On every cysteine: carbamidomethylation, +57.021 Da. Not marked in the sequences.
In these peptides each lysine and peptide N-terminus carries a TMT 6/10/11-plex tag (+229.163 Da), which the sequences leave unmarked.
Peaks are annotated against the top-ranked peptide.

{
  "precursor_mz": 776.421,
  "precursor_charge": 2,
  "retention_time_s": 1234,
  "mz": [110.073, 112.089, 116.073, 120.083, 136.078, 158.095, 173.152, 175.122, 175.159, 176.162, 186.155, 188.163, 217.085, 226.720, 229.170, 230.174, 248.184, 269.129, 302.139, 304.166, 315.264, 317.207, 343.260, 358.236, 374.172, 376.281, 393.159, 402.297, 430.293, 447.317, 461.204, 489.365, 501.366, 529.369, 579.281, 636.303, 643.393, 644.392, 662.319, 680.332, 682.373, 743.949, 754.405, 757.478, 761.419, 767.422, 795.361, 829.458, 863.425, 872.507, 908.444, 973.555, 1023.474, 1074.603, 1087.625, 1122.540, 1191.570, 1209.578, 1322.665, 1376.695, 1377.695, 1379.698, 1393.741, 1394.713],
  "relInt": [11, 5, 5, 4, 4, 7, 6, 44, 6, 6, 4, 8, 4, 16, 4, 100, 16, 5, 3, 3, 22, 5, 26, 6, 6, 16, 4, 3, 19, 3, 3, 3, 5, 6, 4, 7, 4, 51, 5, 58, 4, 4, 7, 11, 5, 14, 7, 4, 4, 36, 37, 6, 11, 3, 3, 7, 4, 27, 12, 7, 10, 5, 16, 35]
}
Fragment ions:
112.089: R-NH3 immonium
158.095: y_1-NH3
175.122: y_1
217.085: internal-DT
230.174: tag ion
302.139: internal-SVD
304.166: y_2
315.264: a_1
343.260: b_1
374.172: y_3-NH3
402.297: a_2
430.293: b_2
461.204: y_4-NH3
501.366: a_3
579.281: y_5
644.392: b_4
662.319: y_6-H2O
680.332: y_6
757.478: b_5
795.361: y_7
872.507: b_6
908.444: y_8
973.555: b_7
1023.474: y_9
1074.603: b_8
1122.540: y_10
1191.570: y_11-H2O
1209.578: y_11
Ranking:
* LSVDIDTTSSER, 99%
Calculated monoisotopic mass: 1550.7991 Da
Bonds covered: 10 of 11
Order taken from the database: none

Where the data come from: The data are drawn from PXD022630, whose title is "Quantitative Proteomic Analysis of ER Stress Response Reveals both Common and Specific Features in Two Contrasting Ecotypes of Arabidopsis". Biological source: Arabidopsis thaliana. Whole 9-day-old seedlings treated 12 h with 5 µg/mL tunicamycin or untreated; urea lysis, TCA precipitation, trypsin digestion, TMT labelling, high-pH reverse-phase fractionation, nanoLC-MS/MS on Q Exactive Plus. Conditions of this sample: material: whole seedlings. Proteins were subjected to digestion with trypsin. Spectra were acquired by HCD fragmentation.